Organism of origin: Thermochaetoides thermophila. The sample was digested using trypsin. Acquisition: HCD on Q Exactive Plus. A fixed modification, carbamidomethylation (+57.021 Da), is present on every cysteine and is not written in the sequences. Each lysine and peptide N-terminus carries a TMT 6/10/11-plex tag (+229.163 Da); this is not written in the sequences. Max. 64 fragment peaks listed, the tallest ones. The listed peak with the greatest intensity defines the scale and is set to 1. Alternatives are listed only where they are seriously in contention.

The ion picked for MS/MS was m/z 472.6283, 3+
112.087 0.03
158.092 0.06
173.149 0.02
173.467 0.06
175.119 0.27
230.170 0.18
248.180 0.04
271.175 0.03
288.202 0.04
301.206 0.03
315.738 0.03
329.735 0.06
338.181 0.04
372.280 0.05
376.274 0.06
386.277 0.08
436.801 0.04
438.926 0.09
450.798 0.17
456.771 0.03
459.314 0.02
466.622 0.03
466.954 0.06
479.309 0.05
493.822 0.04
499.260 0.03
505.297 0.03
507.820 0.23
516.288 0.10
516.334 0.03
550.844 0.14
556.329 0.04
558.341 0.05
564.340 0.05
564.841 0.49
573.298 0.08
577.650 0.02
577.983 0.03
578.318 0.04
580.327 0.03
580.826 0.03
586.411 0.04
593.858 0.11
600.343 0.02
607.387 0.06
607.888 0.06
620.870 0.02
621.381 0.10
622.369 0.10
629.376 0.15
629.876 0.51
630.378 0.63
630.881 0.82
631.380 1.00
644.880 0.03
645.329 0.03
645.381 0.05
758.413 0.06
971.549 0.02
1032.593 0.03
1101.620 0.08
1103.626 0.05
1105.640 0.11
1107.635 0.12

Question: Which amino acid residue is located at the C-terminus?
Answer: Arginine, R.

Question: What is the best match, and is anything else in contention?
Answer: AKLENNLR
Conf.: 0.99

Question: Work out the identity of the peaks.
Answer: b6^2+ 564.841, y1 175.119, b5^2+ 507.820, tag ion 230.170, b4^2+ 450.798, b7^2+ 621.381, y4 516.288, b3^2+ 386.277, b2^2+ 329.735, precursor-17^3+ 466.954, y6 758.413, y1-17 158.092, y7^2+ 558.341, b6-17^2+ 556.329, y2 288.202, y5 645.329, b1 301.206, precursor-18^3+ 466.622, y2-17 271.175, immonium R-17 112.087, y4-17 499.260